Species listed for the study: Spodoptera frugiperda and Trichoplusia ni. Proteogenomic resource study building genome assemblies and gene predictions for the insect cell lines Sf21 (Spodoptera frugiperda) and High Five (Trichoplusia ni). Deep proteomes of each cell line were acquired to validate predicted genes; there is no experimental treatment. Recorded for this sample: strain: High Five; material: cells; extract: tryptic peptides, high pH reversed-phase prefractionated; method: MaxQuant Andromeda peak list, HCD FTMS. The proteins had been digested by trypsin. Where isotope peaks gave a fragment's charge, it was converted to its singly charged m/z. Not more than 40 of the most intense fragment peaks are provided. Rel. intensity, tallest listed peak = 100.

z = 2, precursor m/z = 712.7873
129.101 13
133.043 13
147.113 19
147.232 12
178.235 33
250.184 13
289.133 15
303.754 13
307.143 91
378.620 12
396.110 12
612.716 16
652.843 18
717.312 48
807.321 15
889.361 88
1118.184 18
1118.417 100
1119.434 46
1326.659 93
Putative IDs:
1. RWVC[Carbamidomethyl]DGDNDC[Carbamidomethyl]K (0.90)
Modifications: carbamidomethylation on C4 and carbamidomethylation on C10
Calculated mass: 1423.5609 Da
Mass error: -0.6 ppm
Explained intensity: 56%
Cleavages seen: 4 of 10
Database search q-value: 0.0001
Protein match: Sortilin-related receptor (LOC113495973, A0A7E5VR08)
Location: 1354-1364
Measured neutral mass: 1423.560 Da
Order not fixed by the main ion series: R1-D5, G6-D7, N8-D9
Ion assignments:
147.113 → y1
307.143 → y2
717.312 → b5
889.361 → b7
1118.417 → b9
129.101 → y1-H2O
289.133 → y2-H2O
133.043 → immonium C(cam)